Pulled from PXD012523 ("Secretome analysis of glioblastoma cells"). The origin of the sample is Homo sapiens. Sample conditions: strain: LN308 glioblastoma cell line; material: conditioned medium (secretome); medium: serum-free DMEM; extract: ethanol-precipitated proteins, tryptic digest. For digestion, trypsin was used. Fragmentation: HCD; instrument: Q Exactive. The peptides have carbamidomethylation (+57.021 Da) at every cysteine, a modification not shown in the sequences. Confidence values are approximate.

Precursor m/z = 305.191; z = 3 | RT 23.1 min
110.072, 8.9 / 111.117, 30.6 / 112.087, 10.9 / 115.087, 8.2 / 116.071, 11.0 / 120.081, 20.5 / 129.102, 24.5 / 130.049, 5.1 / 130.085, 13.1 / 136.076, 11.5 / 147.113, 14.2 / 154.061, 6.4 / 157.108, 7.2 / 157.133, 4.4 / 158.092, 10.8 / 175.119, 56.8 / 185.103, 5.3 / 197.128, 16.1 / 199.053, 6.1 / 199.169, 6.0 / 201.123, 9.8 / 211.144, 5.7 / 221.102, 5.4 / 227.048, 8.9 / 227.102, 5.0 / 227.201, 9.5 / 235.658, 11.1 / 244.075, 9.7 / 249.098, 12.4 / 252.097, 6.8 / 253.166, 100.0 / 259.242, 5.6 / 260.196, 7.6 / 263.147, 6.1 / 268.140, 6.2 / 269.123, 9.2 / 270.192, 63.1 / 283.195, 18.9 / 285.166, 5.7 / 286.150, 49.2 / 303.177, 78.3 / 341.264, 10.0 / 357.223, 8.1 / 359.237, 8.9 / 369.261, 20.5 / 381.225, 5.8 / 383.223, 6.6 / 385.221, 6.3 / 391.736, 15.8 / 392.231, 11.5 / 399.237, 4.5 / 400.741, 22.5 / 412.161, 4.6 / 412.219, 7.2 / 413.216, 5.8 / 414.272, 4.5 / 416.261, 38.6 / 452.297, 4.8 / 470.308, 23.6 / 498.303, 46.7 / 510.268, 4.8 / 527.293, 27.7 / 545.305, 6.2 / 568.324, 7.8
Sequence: LRVELQR
Assignment confidence: 0.99
Competing matches: none in contention
Formula: C39H72N14O11 | Bond coverage: 6 of 6 | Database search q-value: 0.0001 | Observed mass: 912.551 Da | Order not shown by the fragments: none
Peak identities:
- 253.166: b2-NH3+
- 303.177: y2+
- 270.192: b2+
- 175.119: y1+
- 286.150: y2-NH3+
- 498.303: b4+
- 416.261: y3+
- 527.293: y4-H2O+
- 470.308: a4+
- 400.741: y6++
- 369.261: b3+
- 391.736: y6-H2O++
- 392.231: y6-NH3++
- 112.087: Imm-R-NH3
- 158.092: y1-NH3+
- 341.264: a3+
- 157.108: y1-H2O+
- 385.221: int(RVE)
- 545.305: y4+
- 285.166: y2-H2O+
- 399.237: y3-NH3+